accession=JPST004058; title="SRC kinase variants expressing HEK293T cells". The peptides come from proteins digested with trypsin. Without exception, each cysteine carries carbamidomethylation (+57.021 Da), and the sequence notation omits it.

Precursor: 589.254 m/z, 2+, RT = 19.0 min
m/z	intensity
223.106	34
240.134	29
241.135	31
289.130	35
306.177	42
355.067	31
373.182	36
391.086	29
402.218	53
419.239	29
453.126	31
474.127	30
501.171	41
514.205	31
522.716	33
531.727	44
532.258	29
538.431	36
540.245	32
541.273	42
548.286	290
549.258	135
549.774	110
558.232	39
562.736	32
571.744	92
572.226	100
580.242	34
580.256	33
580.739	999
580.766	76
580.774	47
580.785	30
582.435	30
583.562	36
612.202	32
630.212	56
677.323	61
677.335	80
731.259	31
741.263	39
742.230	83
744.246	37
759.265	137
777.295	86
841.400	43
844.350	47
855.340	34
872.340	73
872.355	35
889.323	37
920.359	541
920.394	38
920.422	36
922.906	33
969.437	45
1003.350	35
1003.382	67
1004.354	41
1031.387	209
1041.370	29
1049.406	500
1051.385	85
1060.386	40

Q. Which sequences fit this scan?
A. KEY[Phospho]EEIMR [very high]

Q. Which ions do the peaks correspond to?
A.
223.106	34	?
240.134	29	b2-H2O
241.135	31	?
289.130	35	y2-NH3
306.177	42	?
355.067	31	?
373.182	36	?
391.086	29	?
402.218	53	y3-NH3
419.239	29	y3
453.126	31	?
474.127	30	?
501.171	41	b3
514.205	31	?
522.716	33	?
531.727	44	?
532.258	29	?
538.431	36	?
540.245	32	?
541.273	42	?
548.286	290	y4
549.258	135	?
549.774	110	?
558.232	39	?
562.736	32	?
571.744	92	?
572.226	100	?
580.242	34	precursor-H2O++
580.256	33	?
580.739	999	precursor-NH3++
580.766	76	?
580.774	47	?
580.785	30	?
582.435	30	?
583.562	36	?
612.202	32	b4-H2O
630.212	56	b4
677.323	61	y5
677.335	80	?
731.259	31	a5
741.263	39	b5-H2O
742.230	83	b5-NH3
744.246	37	?
759.265	137	b5
777.295	86	?
841.400	43	?
844.350	47	a6
855.340	34	?
872.340	73	b6
872.355	35	?
889.323	37	?
920.359	541	y6
920.394	38	?
920.422	36	?
922.906	33	?
969.437	45	?
1003.350	35	?
1003.382	67	b7
1004.354	41	?
1031.387	209	y7-H2O
1041.370	29	?
1049.406	500	y7
1051.385	85	?
1060.386	40	?

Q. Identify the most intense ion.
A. The ion at m/z 580.739 is precursor-NH3++, corresponding to the whole peptide after loss of ammonia.

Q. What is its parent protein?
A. Nucleolar transcription factor 1 (UBTF, P17480), residues 254 to 261.

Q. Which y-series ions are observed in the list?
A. y3, y4, y5, y6 and y7.

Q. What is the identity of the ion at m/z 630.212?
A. Identity of m/z 630.212: b4 - the first 4 residues (KEYE), charge 1+.